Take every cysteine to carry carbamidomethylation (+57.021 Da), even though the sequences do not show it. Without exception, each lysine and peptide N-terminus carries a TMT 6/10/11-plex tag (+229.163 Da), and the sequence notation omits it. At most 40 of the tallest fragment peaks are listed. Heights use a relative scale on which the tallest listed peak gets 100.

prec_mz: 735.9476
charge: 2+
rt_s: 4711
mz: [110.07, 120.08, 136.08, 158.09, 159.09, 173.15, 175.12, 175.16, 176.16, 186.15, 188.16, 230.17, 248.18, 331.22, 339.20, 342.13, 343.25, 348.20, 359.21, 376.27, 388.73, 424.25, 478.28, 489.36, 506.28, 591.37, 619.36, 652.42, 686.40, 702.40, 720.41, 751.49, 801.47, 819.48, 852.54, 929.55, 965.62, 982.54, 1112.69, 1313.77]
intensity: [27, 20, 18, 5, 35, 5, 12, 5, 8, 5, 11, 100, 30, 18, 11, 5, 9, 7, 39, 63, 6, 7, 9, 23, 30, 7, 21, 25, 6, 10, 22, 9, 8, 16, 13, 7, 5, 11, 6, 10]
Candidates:
- EFLTVYIK | high
Mods: only the fixed ones
Molecular formula: C66[13C]8H117N11[15N]2O17
Monoisotopic mass: 1469.8899 Da
Precursor error: -6.3 ppm
Explained intensity: 69%
Cleavages seen: 7 of 7
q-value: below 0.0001
Protein: Exocyst complex component 4 (Exoc4, O35382)
Location: 527-534
Taxon: Mus musculus
Observed mass: 1469.881 Da
Order not fixed by the main ion series: none
Explained peaks:
- 120.08: Imm-F
- 136.08: Imm-Y
- 230.17: intact tag
- 331.22: a1
- 359.21: b1
- 376.27: y1
- 478.28: a2
- 489.36: y2
- 506.28: b2
- 591.37: a3
- 619.36: b3
- 652.42: y3
- 702.40: b4-H2O
- 720.41: b4
- 751.49: y4
- 801.47: b5-H2O
- 819.48: b5
- 852.54: y5
- 965.62: y6
- 982.54: b6
- 1112.69: y7

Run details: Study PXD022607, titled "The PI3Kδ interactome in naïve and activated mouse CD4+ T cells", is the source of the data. The sample derives from Mus musculus. Sample conditions: material: CD4+ T cell blasts; extract: streptavidin affinity purification; mixed: p110δ-AviTag vs control pull-down, unstimulated vs TCR-stimulated. The digesting enzyme was trypsin. Instrument: Q Exactive Plus, HCD.